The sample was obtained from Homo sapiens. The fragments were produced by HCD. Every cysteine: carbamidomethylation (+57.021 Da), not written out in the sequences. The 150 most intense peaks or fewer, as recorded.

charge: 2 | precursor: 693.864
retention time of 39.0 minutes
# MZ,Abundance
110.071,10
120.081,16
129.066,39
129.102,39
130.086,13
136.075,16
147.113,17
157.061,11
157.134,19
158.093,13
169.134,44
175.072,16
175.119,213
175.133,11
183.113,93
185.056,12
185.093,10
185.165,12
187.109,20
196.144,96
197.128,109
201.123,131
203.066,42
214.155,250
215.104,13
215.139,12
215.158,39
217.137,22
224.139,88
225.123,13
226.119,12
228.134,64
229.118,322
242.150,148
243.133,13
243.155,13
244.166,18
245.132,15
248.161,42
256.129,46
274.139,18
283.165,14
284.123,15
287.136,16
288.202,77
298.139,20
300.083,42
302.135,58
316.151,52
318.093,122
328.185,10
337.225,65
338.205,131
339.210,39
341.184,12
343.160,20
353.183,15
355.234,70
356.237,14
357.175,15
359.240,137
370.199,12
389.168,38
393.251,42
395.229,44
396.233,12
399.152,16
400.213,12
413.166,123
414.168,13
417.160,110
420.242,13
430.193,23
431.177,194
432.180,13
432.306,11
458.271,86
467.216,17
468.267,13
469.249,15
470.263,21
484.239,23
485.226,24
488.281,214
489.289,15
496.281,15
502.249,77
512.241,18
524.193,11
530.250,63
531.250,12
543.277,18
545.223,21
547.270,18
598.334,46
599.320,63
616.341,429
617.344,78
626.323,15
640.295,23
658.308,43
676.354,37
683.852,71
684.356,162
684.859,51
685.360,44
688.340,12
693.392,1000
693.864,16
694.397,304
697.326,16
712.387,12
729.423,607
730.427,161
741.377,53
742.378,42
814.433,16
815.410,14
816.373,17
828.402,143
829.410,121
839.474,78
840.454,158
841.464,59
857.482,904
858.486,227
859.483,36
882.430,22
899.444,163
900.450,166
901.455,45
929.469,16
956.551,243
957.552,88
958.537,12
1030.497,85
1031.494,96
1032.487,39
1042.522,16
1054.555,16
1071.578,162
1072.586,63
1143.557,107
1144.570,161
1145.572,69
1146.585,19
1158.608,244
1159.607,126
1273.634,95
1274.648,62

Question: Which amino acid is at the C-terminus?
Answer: R, that is, arginine.

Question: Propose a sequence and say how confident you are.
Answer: LDSDVQLQEAIR
Conf.: very strong, 99%

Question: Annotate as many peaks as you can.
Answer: 158.093 = y1-NH3; 175.072 = int(DS-CO); 175.119 = y1; 185.056 = int(DS-H2O); 187.109 = int(DV-CO); 201.123 = a2; 203.066 = int(DS); 214.155 = int(QL-CO); 215.104 = int(DV); 215.158 = int(QL-CO) 13C; 228.134 = int(VQ); 229.118 = b2; 242.150 = int(QL); 243.155 = int(QL) 13C; 284.123 = int(SDV-H2O); 288.202 = y2; 298.139 = b3-H2O; 300.083 = int(DSD-H2O); 302.135 = int(SDV); 316.151 = b3; 318.093 = int(DSD); 343.160 = int(DVQ); 359.240 = y3; 413.166 = b4-H2O; 414.168 = b4-H2O 13C; 417.160 = int(DSDV); 420.242 = y7-H2O++; 430.193 = int(SDVQ); 431.177 = b4; 432.180 = b4 13C; 488.281 = y4; 489.289 = y4 13C; 502.249 = a5; 530.250 = b5; 531.250 = b5 13C; 598.334 = y5-H2O; 599.320 = y5-NH3; 616.341 = y5; 617.344 = y5 13C; 640.295 = b6-H2O; 658.308 = b6; 693.864 = prec++; 729.423 = y6; 730.427 = y6 13C; 839.474 = y7-H2O; 840.454 = y7-NH3; 841.464 = y7-NH3 13C; 857.482 = y7; 858.486 = y7 13C; 859.483 = y7 13C2; 899.444 = b8; 900.450 = b8 13C; 901.455 = b8 13C2; 956.551 = y8; 957.552 = y8 13C; 1054.555 = y9-NH3; 1071.578 = y9; 1072.586 = y9 13C; 1158.608 = y10; 1159.607 = y10 13C; 1273.634 = y11; 1274.648 = y11 13C

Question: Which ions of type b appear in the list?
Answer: b2, b3, b4, b5, b6 and b8.

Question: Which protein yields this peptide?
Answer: Melanocortin-2 receptor accessory protein 2 (MRAP2, Q96G30), residues 138 to 149.

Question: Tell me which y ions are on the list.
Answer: y1, y2, y3, y4, y5, y6, y7, y8, y9, y10 and y11.